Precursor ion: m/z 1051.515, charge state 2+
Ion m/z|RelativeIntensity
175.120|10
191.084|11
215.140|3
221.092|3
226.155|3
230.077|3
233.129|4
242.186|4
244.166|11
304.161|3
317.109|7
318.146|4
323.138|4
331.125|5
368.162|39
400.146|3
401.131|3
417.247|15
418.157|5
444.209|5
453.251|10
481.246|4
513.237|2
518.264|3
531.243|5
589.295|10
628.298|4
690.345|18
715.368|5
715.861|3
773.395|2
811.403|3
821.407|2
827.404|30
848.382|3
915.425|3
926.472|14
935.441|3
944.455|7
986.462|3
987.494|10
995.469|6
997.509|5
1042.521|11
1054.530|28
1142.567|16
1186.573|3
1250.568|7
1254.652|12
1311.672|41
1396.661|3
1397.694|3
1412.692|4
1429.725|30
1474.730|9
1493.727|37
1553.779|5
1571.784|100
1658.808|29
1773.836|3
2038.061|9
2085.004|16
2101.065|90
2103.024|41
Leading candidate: ITNDSPYGLSGAVHTGDIER
Confidence: 99%
Theoretical neutral mass: 2101.0076 Da | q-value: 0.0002 | Source protein: Aldehyde dehydrogenase YfmT (yfmT, A0ABY3Z0V0) | Position in protein: 401-420 | Order not shown by the fragments: I1-T2, L9-S10, G16-D17
Assigned peaks: 175.12 = y1+, 304.16 = y2+, 417.25 = y3+, 589.30 = y5+, 690.35 = y6+, 827.40 = y7+, 926.47 = y8+, 997.51 = y9+, 1054.53 = y10+, 1254.65 = y12+, 1311.67 = y13+, 1474.73 = y14+, 1571.78 = y15+, 1658.81 = y16+, 1773.84 = y17+, 944.46 = y18++, 215.14 = b2+, 444.21 = b4+, 531.24 = b5+, 628.30 = b6+, 848.38 = b8+, 1412.69 = b14+, 1553.78 = y15-H2O+, 821.41 = y16-NH3++, 935.44 = y18-H2O++, 986.46 = y19-NH3++, 513.24 = b5-H2O+, 221.09 = int YG, 230.08 = int ND, 317.11 = int NDS, 318.15 = int PYG, 331.13 = int TND, 418.16 = int TNDS, 518.26 = int PYGLS

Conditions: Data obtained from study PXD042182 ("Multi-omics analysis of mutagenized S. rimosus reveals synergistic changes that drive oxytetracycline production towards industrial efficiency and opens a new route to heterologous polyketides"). The biological source of the sample is Streptomyces rimosus subsp. rimosus. Recorded for this sample: material: cells. Protease: trypsin. Instrument of acquisition: Q Exactive HF. Where isotope peaks gave a fragment's charge, it was converted to its singly charged m/z.